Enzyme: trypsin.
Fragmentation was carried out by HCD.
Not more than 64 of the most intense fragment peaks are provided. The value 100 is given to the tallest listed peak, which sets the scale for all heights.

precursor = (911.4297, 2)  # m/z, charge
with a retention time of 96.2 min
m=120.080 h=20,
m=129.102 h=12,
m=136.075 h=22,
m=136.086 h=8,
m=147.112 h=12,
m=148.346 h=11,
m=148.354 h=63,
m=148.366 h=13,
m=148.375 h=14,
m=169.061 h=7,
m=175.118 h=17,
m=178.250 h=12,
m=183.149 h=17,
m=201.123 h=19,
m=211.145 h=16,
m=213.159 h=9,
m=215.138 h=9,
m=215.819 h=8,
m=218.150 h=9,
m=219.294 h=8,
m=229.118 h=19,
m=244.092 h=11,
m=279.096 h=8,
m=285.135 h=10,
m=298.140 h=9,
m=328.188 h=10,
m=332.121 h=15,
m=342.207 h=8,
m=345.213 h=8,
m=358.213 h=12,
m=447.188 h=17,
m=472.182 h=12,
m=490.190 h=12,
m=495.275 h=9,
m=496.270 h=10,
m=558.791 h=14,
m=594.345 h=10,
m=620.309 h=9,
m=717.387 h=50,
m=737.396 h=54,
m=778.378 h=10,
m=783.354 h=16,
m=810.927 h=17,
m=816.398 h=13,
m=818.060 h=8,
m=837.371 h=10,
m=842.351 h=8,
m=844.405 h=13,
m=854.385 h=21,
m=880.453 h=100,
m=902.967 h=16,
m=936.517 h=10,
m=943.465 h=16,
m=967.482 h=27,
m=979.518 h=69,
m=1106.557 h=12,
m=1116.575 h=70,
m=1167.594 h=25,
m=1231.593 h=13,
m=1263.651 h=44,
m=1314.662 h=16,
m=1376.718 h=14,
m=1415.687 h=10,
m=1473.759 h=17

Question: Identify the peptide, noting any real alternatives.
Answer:
1) EGGYTFTVLAYTDADAK (confidence 0.99)

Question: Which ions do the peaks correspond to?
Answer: 147.112: y(1) | 218.150: y(2) | 783.354: y(7) | 854.385: y(8) | 967.482: y(9) | 1167.594: y(11) | 1314.662: y(12) | 1415.687: y(13) | 244.092: b(3) | 129.102: y(1)-H2O | 201.123: y(2)-NH3 | 169.061: b(2)-H2O | 490.190: b(5)-H2O | 837.371: b(8)-H2O | 120.080: Imm-F | 136.075: Imm-Y

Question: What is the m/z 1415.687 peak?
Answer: What appears at m/z 1415.687 is y(13), namely the last 13 residues (TFTVLAYTDADAK), charge 1+.

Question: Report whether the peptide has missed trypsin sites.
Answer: There are none.

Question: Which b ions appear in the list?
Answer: b3.